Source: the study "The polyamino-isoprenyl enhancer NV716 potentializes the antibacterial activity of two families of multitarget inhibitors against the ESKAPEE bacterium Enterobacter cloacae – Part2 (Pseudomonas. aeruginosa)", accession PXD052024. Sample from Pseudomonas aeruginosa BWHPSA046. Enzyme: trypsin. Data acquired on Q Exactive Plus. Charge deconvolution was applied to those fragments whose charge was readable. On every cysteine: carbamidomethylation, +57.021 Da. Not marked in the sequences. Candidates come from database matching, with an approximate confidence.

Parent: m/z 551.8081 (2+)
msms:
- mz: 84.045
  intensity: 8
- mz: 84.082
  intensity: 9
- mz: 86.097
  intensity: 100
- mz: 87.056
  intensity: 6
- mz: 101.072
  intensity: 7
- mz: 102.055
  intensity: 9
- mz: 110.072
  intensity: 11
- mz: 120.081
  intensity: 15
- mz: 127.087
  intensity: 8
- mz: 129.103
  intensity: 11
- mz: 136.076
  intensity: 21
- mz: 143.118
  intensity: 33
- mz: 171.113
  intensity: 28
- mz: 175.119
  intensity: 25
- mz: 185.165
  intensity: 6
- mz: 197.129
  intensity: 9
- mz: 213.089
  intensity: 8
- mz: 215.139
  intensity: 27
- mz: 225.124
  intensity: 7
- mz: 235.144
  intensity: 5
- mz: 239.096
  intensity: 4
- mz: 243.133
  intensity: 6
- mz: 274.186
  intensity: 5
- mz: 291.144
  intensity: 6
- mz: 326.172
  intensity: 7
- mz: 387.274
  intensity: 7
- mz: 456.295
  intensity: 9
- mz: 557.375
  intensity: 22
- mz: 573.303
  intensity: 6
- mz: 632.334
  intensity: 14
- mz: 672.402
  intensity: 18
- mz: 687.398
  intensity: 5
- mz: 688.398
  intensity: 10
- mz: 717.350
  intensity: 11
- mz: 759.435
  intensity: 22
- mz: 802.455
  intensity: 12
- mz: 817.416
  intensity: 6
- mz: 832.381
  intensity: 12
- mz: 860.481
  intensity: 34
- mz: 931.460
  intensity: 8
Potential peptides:
- ELTSDGLLVR (0.99)
Monoisotopic mass: 1101.6030 Da; Error: -1.2 ppm; Intensity explained: 62%; Bond coverage: 7 of 9; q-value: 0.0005; Protein: Histidine utilization repressor (hutC, Q9HU78); Taxon: Pseudomonas aeruginosa
What each peak is:
m/z 86.097: imm. L/I
m/z 860.481: y8
m/z 143.118: internal-GL-CO
m/z 171.113: internal-GL
m/z 215.139: a2
m/z 175.119: y1
m/z 759.435: y7
m/z 557.375: y5
m/z 672.402: y6
m/z 102.055: a1
m/z 84.045: imm. E-H2O
m/z 326.172: b3-H2O
m/z 225.124: b2-H2O
m/z 387.274: y3
m/z 243.133: b2
m/z 274.186: y2